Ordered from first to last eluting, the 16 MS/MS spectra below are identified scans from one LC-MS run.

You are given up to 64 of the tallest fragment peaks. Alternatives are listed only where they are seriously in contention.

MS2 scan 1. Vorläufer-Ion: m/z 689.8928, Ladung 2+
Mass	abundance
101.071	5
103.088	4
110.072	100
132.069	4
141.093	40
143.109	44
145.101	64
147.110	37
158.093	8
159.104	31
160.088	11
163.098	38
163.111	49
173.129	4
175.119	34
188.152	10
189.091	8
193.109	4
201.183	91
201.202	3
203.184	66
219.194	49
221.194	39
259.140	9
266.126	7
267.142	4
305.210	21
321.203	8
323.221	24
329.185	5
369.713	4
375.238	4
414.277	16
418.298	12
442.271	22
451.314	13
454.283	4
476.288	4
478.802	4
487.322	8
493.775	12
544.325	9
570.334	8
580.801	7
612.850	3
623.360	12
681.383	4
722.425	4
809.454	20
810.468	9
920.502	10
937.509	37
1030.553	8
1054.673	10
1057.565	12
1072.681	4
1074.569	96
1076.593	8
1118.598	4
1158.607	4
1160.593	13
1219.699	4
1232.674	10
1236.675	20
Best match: (itraq8)-HQSVFTVTR 99%
Intensity explained: 25% | Bond coverage: 7 of 8
Fragment annotation:
101.07	imm(Q)
110.07	imm(H)
158.09	y1-17
175.12	y1
259.14	y2-17
369.71	b4-18^2
375.24	y3
414.28	a1
442.27	b1
476.29	y4
493.78	b6-18^2
570.33	b2
623.36	y5
681.38	parent-17^2
722.43	y6
809.45	y7
920.50	y8-17
937.51	y8

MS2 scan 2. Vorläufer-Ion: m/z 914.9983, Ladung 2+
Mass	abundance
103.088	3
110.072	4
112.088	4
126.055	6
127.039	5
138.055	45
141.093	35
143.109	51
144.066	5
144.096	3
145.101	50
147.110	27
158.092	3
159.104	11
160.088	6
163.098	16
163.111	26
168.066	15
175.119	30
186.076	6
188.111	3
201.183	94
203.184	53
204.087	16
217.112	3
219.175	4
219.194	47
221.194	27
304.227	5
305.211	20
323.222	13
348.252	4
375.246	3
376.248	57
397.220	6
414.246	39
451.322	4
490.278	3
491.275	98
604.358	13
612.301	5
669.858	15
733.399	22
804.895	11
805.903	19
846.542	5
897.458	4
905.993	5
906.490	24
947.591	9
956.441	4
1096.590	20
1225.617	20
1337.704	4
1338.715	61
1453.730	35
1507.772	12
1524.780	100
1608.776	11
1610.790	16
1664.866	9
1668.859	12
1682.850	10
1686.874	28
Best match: [+304.2054]-ADLEC[+45.9877]TK[+304.2054]PAAR 90%
Fragment annotation:
112.09	imm(R-17)
158.09	y1-17
175.12	y1
305.21	intact tag
348.25	a1
376.25	b1
397.22	y4-17
414.25	y4
491.28	b2
604.36	b3
669.86	y9^2
733.40	b4
846.54	y5
905.99	parent-18^2
906.49	parent-17^2
947.59	y6
1096.59	y7
1225.62	y8
1338.72	y9
1453.73	y10

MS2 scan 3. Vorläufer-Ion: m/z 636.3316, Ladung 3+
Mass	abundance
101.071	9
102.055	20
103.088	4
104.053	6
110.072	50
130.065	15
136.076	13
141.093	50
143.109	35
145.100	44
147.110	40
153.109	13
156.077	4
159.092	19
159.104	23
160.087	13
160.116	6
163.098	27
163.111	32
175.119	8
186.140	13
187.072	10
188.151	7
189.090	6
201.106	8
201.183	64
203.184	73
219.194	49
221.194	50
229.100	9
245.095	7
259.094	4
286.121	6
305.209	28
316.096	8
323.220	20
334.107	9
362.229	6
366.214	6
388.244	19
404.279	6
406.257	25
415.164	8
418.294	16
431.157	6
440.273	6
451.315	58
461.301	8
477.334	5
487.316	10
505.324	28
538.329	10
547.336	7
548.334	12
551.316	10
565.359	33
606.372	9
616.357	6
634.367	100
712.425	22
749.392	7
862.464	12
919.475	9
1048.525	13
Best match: (itraq8)-TVEPMGEM(ox)FNK(itraq8) 99%
Intensity explained: 34% | Bond coverage: 9 of 10
Fragment annotation:
102.06	imm(E)
104.05	imm(M)
286.12	internal PMG
305.21	intact tag
316.10	internal GEM(ox)-18
334.11	internal GEM(ox)
406.26	b1
415.16	internal EPMG
451.32	y1
477.33	a2
487.32	b2-18
505.32	b2
548.33	y2-17
565.36	y2
606.37	a3
616.36	b3-18
634.37	b3
712.43	y3
862.46	b5
919.48	b6
1048.53	b7

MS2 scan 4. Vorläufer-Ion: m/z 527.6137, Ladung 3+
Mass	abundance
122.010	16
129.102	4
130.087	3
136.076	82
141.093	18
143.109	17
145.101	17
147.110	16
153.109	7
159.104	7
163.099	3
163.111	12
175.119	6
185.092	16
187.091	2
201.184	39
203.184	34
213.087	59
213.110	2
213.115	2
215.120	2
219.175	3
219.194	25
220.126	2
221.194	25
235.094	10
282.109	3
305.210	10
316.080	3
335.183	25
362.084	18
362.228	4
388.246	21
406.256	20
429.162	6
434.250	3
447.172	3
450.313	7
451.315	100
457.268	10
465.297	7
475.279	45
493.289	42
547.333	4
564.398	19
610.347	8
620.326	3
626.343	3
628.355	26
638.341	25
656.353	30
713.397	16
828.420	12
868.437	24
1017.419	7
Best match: [+304.2054]-TSYPDC[+45.9877]IK[+304.2054] 90%
Fragment annotation:
136.08	imm(Y)
185.09	internal PD-28
213.09	internal PD
305.21	intact tag
362.08	internal PDC[+45.9877]
406.26	b1
451.32	y1
465.30	a2
475.28	b2-18
493.29	b2
564.40	y2
628.36	a3
638.34	b3-18
656.35	b3
713.40	y3
828.42	y4
868.44	b5
1017.42	b6

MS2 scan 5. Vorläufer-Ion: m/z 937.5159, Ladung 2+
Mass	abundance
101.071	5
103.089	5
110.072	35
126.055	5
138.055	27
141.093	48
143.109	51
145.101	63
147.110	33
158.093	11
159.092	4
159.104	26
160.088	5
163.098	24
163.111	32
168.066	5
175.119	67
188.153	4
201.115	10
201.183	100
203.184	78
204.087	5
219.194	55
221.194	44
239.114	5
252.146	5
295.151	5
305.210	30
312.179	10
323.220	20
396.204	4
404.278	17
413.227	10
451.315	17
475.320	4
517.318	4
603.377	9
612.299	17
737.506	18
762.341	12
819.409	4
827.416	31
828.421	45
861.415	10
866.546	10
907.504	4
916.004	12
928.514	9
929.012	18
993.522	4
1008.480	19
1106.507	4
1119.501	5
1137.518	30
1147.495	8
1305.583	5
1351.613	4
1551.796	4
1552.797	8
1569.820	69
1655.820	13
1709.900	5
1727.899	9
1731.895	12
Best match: [+304.2054]-K[+304.2054]EFVC[+45.9877]TVTHR 90%
Fragment annotation:
110.07	imm(H)
158.09	y1-17
175.12	y1
295.15	y2-17
312.18	y2
396.20	y3-17
413.23	y3
737.51	b1
762.34	y6
861.42	y7
866.55	b2
928.51	parent-18^2
929.01	parent-17^2
1008.48	y8
1119.50	y9-18
1137.52	y9

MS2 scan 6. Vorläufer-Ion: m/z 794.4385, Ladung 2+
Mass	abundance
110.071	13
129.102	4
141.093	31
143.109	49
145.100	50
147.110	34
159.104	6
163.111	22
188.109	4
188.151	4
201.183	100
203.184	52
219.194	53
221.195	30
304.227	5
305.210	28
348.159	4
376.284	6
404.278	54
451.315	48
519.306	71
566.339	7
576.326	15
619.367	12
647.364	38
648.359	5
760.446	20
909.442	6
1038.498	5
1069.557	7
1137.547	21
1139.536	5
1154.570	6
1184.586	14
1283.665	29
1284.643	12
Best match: [+304.2054]-VDGALC[+45.9877]LDK[+304.2054] 90%
Fragment annotation:
305.21	intact tag
376.28	a1
404.28	b1
451.32	y1
519.31	b2
566.34	y2
576.33	b3
619.37	a4
647.36	b4
760.45	b5
909.44	b6
1069.56	y7
1137.55	b8
1184.59	y8

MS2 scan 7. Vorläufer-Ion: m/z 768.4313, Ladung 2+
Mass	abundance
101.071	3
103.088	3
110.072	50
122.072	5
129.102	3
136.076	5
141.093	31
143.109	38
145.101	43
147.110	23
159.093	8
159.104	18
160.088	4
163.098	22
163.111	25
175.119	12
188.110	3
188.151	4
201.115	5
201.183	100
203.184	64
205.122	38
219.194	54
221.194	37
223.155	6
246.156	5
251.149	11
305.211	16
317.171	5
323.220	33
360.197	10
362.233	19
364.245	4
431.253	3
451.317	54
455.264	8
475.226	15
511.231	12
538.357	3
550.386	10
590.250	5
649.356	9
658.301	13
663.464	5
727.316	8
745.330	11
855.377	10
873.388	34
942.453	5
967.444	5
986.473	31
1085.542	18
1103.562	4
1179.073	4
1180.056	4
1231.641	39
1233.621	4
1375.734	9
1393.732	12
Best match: [+304.2054]-GC[+45.9877]FSQLVK[+304.2054] 90%
Fragment annotation:
101.07	imm(Q)
305.21	intact tag
362.23	b1
451.32	y1
511.23	b2
550.39	y2
658.30	b3
663.46	y3
727.32	b4-18
745.33	b4
855.38	b5-18
873.39	b5
986.47	b6
1085.54	b7

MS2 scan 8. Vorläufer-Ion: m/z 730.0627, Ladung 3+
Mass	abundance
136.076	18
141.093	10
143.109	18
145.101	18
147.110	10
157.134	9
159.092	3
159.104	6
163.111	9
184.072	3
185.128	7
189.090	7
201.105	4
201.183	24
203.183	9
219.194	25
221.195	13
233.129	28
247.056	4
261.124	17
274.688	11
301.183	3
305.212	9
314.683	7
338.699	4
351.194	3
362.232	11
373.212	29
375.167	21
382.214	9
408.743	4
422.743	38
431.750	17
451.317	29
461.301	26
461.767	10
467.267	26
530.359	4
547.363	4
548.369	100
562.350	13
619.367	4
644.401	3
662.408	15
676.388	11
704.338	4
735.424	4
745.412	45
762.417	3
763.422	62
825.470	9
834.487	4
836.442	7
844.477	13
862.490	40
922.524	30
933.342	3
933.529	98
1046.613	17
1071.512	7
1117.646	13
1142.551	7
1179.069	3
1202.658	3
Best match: [+304.2054]-GVTGGSVAIAC[+45.9877]PYNPK[+304.2054] 90%
Fragment annotation:
136.08	imm(Y)
157.13	internal AI-28
185.13	internal AI
233.13	internal PY-28
247.06	internal C[+45.9877]P
261.12	internal PY
274.69	y2^2
305.21	intact tag
362.23	b1
375.17	internal PYN
451.32	y1
461.30	b2
461.77	y5^2
530.36	y2-18
548.37	y2
562.35	b3
619.37	b4
644.40	y3-18
662.41	y3
676.39	b5
735.42	a6
745.41	b6-18
763.42	b6
825.47	y4
844.48	b7-18
862.49	b7
922.52	y5
933.53	b8
1046.61	b9
1071.51	y6
1117.65	b10
1142.55	y7

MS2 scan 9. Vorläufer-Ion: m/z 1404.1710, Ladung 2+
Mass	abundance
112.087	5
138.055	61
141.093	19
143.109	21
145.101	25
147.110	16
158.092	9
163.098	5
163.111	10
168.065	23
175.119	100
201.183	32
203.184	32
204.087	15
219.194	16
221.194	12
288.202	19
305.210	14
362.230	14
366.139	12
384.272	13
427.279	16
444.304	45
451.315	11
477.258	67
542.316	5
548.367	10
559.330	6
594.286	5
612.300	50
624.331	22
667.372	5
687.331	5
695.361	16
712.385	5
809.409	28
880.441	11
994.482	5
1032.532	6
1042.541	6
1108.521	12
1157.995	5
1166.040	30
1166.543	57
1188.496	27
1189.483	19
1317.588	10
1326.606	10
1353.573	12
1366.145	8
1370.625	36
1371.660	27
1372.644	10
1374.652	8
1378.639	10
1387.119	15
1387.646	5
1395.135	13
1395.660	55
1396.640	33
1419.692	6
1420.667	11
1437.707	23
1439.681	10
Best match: (itraq8)-GDFANANNFDNTYGQVSEDLRR 99%
Intensity explained: 48% | Bond coverage: 12 of 21
Fragment annotation:
112.09	imm(R-17)
158.09	y1-17
175.12	y1
305.21	intact tag
362.23	b1
427.28	y3-17
444.30	y3
477.26	b2
559.33	y4
624.33	b3
667.37	a4
695.36	b4
809.41	b5
880.44	b6
994.48	b7
1042.54	y9-17
1108.52	b8
1166.04	y20^2
1166.54	y20^2 iso1
1370.63	b10
1395.66	parent-17^2
1419.69	y12-18
1420.67	y12-17
1437.71	y12

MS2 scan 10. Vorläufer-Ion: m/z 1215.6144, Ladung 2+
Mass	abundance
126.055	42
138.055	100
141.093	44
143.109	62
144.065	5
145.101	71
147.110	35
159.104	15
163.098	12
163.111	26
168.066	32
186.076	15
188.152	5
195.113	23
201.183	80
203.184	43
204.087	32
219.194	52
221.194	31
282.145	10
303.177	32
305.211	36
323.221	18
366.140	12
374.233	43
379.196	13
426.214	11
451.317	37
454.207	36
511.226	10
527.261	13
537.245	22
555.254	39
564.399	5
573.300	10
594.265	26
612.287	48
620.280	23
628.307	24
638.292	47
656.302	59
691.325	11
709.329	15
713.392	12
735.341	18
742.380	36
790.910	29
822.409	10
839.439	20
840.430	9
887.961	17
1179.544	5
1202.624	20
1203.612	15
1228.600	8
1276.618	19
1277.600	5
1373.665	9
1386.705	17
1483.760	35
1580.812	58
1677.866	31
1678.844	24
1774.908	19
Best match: [+304.2054]-C[+45.9877]TTPPPPPSPTYQC[+45.9877]LK[+304.2054] 90%
Fragment annotation:
282.15	internal PPS
305.21	intact tag
379.20	internal PPPS
426.21	a1
451.32	y1
454.21	b1
527.26	a2
537.25	b2-18
555.25	b2
564.40	y2
573.30	internal PPPPPS
628.31	a3
638.29	b3-18
656.30	b3
713.39	y3
735.34	b4-18
742.38	y10^2
790.91	y11^2
839.44	y12^2
887.96	y13^2
1202.62	y7
1228.60	b9
1386.71	y9
1483.76	y10
1580.81	y11
1677.87	y12
1774.91	y13

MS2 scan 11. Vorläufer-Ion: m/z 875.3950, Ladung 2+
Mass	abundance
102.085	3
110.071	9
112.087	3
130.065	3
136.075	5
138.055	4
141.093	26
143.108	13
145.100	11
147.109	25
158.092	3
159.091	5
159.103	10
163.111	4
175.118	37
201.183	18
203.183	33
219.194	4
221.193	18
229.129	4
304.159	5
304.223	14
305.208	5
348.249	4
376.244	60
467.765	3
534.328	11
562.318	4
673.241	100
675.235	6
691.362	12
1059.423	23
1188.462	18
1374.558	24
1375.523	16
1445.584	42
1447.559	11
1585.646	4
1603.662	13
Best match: [+304.2054]-AWEGTLDGYC[+45.9877]ER 90%
Fragment annotation:
112.09	imm(R-17)
136.08	imm(Y)
158.09	y1-17
159.09	imm(W)
175.12	y1
304.16	y2
348.25	a1
376.24	b1
534.33	a2
673.24	y5
691.36	b3
1059.42	y9
1188.46	y10
1374.56	y11

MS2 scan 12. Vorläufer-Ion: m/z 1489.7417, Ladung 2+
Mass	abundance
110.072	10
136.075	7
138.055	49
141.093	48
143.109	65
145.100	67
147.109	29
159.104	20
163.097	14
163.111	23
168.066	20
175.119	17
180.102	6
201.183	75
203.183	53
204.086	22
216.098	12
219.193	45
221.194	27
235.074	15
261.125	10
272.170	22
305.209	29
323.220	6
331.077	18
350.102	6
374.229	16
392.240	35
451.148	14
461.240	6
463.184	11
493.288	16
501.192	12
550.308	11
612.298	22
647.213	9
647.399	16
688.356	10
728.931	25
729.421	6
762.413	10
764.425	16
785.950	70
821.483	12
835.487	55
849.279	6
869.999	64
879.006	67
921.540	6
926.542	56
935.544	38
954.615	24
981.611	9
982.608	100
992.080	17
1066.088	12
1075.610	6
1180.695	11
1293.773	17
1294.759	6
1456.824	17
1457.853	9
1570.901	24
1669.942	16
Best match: [+304.2054]-STGK[+304.2054]PTLYNVSLIM[+15.9949]SDTGGTC[+45.9877]Y 90%
Fragment annotation:
136.08	imm(Y)
216.10	internal TGG
305.21	intact tag
331.08	y2
392.24	b1
451.15	internal M[+15.9949]SDT
461.24	internal SLIM[+15.9949]
463.18	internal IM[+15.9949]SD
493.29	b2
550.31	b3
647.21	y6
849.28	y8
870.00	b11-18^2
879.01	b11^2
926.54	b12-18^2
935.54	b12^2
954.62	a4
982.61	b4
992.08	b13^2
1180.70	b6
1293.77	b7
1456.82	b8
1570.90	b9
1669.94	b10

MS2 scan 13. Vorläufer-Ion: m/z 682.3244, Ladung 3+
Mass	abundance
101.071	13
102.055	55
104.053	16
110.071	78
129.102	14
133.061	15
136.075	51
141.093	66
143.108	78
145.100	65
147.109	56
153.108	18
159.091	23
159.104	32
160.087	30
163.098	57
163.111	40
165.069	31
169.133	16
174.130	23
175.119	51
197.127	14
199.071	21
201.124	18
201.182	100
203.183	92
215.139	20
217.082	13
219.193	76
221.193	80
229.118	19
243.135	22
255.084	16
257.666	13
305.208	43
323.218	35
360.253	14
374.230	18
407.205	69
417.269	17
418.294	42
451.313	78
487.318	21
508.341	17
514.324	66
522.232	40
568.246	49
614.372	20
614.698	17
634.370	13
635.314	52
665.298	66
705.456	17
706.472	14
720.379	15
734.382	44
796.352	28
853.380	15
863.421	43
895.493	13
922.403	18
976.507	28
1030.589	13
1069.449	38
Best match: [+304.2054]-C[+45.9877]NLDGSELEVIDTMR 90%
Fragment annotation:
102.06	imm(E)
104.05	imm(M)
175.12	y1
305.21	intact tag
407.21	y3
522.23	y4
568.25	b2
635.31	y5
734.38	y6
796.35	b4
853.38	b5
863.42	y7
922.40	b6-18
976.51	y8
1069.45	b7

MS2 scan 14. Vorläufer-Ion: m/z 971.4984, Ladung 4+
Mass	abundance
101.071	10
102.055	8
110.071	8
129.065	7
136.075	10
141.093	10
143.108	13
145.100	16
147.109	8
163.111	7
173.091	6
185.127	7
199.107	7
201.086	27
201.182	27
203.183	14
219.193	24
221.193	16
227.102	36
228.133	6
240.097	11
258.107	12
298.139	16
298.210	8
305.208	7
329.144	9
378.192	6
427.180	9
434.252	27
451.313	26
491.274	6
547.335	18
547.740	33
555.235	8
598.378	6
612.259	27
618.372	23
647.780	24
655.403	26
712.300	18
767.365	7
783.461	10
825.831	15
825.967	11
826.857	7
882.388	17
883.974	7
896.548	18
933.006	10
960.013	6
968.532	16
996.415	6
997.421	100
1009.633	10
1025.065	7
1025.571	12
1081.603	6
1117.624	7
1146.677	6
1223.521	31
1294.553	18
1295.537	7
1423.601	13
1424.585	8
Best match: [+304.2054]-ELAC[+45.9877]DDPEAEQVALLAVDYLNNHLLQGFK[+304.2054] 90%
Fragment annotation:
101.07	imm(Q)
102.06	imm(E)
110.07	imm(H)
136.08	imm(Y)
173.09	internal EA-28
185.13	internal LA
199.11	internal PE-28
201.09	internal EA
227.10	internal PE
228.13	internal QV
240.10	internal EQ-18
258.11	internal EQ
298.14	internal PEA
298.21	internal ALL
305.21	intact tag
329.14	internal AEQ
427.18	internal PEAE
434.25	b1
451.31	y1
547.34	b2
555.24	internal PEAEQ
598.38	y2
618.37	b3
655.40	y3
767.37	b4
783.46	y4
825.97	y11^2
882.39	b5
896.55	y5
933.01	y13^2
960.01	y14-17^2
968.53	y14^2
997.42	b6
1009.63	y6
1025.07	y15^2
1025.57	y15^2 iso1
1081.60	y16^2
1146.68	y7
1223.52	b8
1294.55	b9
1423.60	b10

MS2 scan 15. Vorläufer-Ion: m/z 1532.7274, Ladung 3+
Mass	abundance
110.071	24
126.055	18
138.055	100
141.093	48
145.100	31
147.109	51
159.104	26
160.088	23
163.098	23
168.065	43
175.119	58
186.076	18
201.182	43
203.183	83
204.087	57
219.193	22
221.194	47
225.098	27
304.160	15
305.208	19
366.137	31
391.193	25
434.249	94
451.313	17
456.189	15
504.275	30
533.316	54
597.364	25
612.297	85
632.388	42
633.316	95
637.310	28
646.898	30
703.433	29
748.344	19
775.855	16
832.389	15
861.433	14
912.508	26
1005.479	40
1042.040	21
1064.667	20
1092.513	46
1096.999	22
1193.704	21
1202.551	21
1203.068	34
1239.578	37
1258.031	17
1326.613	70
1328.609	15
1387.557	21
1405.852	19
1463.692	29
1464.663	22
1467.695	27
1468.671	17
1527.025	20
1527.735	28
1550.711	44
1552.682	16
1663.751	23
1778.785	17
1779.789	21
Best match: [+304.2054]-EVVK[+304.2054]EVITSDDGSDC[+45.9877]GDATELDISHSFSGSLDELSER 90%
Fragment annotation:
110.07	imm(H)
175.12	y1
225.10	internal SH
304.16	y2
391.19	y3
434.25	b1
504.28	y4
533.32	b2
597.36	b5^2
632.39	b3
633.32	y5
646.90	b6^2
703.43	b7^2
748.34	y6
775.86	y14^2
832.39	y15^2
861.43	y7
912.51	b11^2
1005.48	y9
1042.04	b14^2
1064.67	b4
1092.51	y10
1097.00	y20^2
1202.55	b17^2
1239.58	y11
1326.61	y12
1405.85	b7
1463.69	y13
1527.03	parent-17^3
1550.71	y14
1663.75	y15
1778.79	y16
1779.79	y16 iso1

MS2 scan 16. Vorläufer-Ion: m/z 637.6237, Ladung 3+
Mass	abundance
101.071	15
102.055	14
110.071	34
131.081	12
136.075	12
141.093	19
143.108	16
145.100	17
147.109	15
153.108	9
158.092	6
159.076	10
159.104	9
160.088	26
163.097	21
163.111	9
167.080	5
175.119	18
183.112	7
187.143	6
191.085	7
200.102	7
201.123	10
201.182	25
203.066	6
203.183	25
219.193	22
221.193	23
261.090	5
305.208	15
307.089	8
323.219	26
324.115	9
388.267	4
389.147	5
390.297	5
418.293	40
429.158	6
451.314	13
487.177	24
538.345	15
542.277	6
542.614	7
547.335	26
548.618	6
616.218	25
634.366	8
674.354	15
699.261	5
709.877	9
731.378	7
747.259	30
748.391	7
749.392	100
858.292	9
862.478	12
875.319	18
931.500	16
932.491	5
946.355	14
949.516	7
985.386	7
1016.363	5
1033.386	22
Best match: [+304.2054]-LESDISAQM[+15.9949]EYC[+45.9877]R 90%
Fragment annotation:
101.07	imm(Q)
102.06	imm(E)
136.08	imm(Y)
158.09	y1-17
175.12	y1
307.09	y2-17
324.12	y2
390.30	a1
418.29	b1
487.18	y3
547.34	b2
616.22	y4
634.37	b3
731.38	b4-18
749.39	b4
862.48	b5
931.50	b6-18
949.52	b6
985.39	y8-64

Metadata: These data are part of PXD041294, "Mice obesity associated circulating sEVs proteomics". The study asks how obesity changes the protein cargo of circulating small extracellular vesicles (sEVs) and how this affects breast cancer. Plasma sEVs from C57BL/6 mice fed a high fat diet or a matched control diet (4 female and 4 male each) were profiled by iTRAQ 8-plex quantitative proteomics, with all groups pooled into one labelled mixture. Sample details: organism: Mus musculus; strain: C57BL/6; material: circulating small extracellular vesicles from blood; extract: ultracentrifugation-purified small extracellular vesicles, tryptic peptides; diet: control diet and high fat diet samples mixed (iTRAQ). Peptides were generated by digestion with trypsin. MS used: Q Exactive.